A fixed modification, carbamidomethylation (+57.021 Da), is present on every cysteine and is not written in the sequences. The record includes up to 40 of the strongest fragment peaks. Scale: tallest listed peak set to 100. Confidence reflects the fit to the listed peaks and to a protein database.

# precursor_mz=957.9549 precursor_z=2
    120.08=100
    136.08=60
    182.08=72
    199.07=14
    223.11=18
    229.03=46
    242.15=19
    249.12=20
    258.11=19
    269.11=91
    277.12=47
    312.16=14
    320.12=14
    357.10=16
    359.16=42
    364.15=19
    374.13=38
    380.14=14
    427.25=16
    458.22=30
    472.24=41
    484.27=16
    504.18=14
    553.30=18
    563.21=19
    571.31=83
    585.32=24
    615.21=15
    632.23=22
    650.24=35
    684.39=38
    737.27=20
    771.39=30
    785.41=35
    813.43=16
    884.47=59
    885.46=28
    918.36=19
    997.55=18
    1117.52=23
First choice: VTEQLIEAISNGDFESY
Estimated confidence: 99%
Monoisotopic mass: 1913.8895 Da
Mass error: +3.0 ppm
Share of listed intensity explained: 71%
Bond coverage: 8 of 16
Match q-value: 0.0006
Protein: Calcium/calmodulin-dependent protein kinase type II subunit alpha (CAMK2A, Q9UQM7)
Organism: Homo sapiens
Neutral mass: 1913.895 Da
Specificity: one end was not made by the enzyme
Assignments:
y1 182.08
y2 269.11
b4 458.22
b5 571.31
b6 684.39
b7 813.43
b8 884.47
b9 997.55
y3-H2O 380.14
b3-H2O 312.16
b5-H2O 553.30
QL internal 242.15
FE-CO internal 249.12
EQ internal 258.11
FE internal 277.12
GDF internal 320.12
TEQ internal 359.16
FES internal 364.15
SNGD internal 374.13
LIEA internal 427.25
TEQL internal 472.24
EQLI internal 484.27
imm. F 120.08
imm. Y 136.08

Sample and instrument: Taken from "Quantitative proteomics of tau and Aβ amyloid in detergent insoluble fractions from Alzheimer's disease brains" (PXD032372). Biological source: Homo sapiens. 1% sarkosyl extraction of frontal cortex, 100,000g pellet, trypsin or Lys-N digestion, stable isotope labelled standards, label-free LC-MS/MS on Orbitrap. Conditions of this sample: material: frontal cortex; clinical group: Alzheimer's disease. Protease for the digest: trypsin. The instrument was Orbitrap Eclipse, and the fragmentation method was HCD.